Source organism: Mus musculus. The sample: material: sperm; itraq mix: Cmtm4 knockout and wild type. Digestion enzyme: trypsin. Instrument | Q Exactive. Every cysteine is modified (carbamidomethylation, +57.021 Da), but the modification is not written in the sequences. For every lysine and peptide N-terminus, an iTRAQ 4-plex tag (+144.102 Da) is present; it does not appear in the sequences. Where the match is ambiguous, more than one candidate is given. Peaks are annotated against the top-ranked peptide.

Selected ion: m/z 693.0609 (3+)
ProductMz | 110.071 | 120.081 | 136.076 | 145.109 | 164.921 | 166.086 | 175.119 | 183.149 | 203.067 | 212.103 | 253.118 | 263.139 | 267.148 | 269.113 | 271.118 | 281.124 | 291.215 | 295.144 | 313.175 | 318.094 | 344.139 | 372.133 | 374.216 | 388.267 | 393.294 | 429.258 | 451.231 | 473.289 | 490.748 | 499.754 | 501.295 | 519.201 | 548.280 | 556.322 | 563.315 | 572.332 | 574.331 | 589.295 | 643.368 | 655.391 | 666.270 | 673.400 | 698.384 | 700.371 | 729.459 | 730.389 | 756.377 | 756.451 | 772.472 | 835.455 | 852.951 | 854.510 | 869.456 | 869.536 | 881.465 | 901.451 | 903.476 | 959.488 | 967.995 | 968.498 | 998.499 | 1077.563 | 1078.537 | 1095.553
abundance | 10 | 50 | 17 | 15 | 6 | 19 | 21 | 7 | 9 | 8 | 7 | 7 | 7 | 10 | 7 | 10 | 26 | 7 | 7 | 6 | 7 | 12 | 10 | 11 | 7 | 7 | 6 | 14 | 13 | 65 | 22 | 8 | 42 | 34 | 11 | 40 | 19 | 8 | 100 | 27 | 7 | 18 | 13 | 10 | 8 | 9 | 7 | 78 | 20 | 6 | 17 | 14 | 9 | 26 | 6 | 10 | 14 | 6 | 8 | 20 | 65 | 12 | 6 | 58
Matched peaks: immonium H (110.07) | whole tag (145.11) | y1 (175.12) | y9^2+ (451.23) | y10-H2O^2+ (490.75) | y10^2+ (499.75) | b3 (501.30) | y11^2+ (548.28) | y5 (563.32) | b4 (572.33) | b5 (643.37) | y6 (700.37) | b6 (756.45) | b7 (869.54) | y9 (901.45) | y10 (998.50) | y11-NH3 (1078.54) | y11 (1095.55)
Proposed peptides:
1) WGLAALLLPPGSGHTSLSR (0.99)
Modifications: only the fixed ones
Formula: C92[13C]3H153N26[15N]O25
Organism: Mus musculus
Observed mass: 2076.161 Da